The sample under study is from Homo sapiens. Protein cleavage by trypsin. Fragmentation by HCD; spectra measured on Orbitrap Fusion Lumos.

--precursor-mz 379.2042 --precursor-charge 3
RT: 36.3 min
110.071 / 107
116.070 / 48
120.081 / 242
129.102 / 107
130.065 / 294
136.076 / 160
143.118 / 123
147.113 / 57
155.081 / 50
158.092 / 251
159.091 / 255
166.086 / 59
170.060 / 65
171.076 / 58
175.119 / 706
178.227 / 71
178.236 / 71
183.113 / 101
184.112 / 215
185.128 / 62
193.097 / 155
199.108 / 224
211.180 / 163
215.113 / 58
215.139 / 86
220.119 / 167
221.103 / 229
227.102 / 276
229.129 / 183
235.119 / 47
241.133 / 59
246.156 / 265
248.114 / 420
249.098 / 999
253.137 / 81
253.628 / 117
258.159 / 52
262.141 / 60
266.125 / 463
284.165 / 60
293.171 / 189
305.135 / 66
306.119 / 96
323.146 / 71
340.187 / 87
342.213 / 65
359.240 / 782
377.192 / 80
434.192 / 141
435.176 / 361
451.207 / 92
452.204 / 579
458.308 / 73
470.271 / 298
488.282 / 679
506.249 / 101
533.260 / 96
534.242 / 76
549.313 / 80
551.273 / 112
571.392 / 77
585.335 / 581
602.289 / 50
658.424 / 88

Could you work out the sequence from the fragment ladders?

The neutral mass calculated from the precursor m/z 379.2042 and charge 3+ is 1134.591 Da.

y-ion ladder, read starting at the C-terminus, from H2O plus a proton (19.018):
y1 175.119: +156.101 = R
y2 246.156: +71.037 = A
y3 359.240: +113.084 = L/I
y4 488.282: +129.042 = E
y5 585.335: +97.053 = P
From the last y ion to the whole peptide (MH+): 550.26 = a gap of unknown composition

From the N-terminus, the b series, with one proton (1.007) as its origin:
b2 266.125: +265.118 = maybe H + Q; order not shown
b3 452.204: +186.079 = W
b4 551.273: +99.069 = V

Putting the steps together: [265.118]WVPELAR. This is not a full sequence. L stands for leucine or isoleucine, which have the same mass.

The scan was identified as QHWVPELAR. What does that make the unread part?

265.118 Da is QH, whose residues add up to 265.117.
Whole peptide: calculated 1134.593 Da, measured 1134.591.

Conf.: 0.99
Interpreted peaks: 110.071 [imm(H)], 158.092 [y1-NH3], 159.091 [imm(W)], 175.119 [y1], 185.128 [internal LA], 199.108 [internal PE-CO], 227.102 [internal PE], 229.129 [y2-NH3], 246.156 [y2], 248.114 [b2-H2O], 249.098 [b2-NH3], 266.125 [b2], 284.165 [y5-H2O(2+)], 293.171 [y5(2+)], 340.187 [internal PEL], 342.213 [y3-NH3], 359.240 [y3], 434.192 [b3-H2O], 435.176 [b3-NH3], 452.204 [b3], 470.271 [y4-H2O], 488.282 [y4], 533.260 [b4-H2O], 534.242 [b4-NH3], 551.273 [b4], 585.335 [y5]